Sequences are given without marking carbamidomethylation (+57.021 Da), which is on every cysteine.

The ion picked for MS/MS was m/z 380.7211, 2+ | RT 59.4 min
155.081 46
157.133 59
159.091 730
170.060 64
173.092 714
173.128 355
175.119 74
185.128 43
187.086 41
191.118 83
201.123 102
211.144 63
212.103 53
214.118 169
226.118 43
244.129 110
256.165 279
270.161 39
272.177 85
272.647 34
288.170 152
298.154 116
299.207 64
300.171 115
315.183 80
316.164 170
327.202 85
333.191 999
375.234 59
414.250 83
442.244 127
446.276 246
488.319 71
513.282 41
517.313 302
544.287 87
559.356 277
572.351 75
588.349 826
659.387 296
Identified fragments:
333.191: y2+
446.276: y3+
517.313: y4+
588.349: y5+
659.387: y6+
173.092: b2+
244.129: b3+
315.183: y2-H2O+
316.164: y2-NH3+
155.081: b2-H2O+
226.118: b3-H2O+
157.133: internal AL-CO
185.128: internal AL
214.118: internal AAA
256.165: internal AAL
272.177: internal LW-CO
300.171: internal LW
327.202: internal AAAL
442.244: internal AALW
159.091: immonium W
Best candidate: TAAALWK
Confidence: 0.99
Modified residues: none
Chemical formula: C36H57N9O9
Calculated mass: 759.4279 Da
Error: -0.4 ppm
Backbone bonds with an ion: 5 of 6
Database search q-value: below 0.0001
From protein: NAD(P) transhydrogenase subunit alpha (pntA, Q5LPM8)
Position in protein: 60-66
Species: Ruegeria pomeroyi
Order taken from the database: W6-K7

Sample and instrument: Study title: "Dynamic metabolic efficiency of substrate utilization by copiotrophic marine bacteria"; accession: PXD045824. Species listed for the study: Alteromonas macleodii and Ruegeria pomeroyi DSS-3. Sample conditions: strain: DSS-3; material: cells; medium: acetate. Protease for the digest: trypsin. MS instrument: Orbitrap Fusion.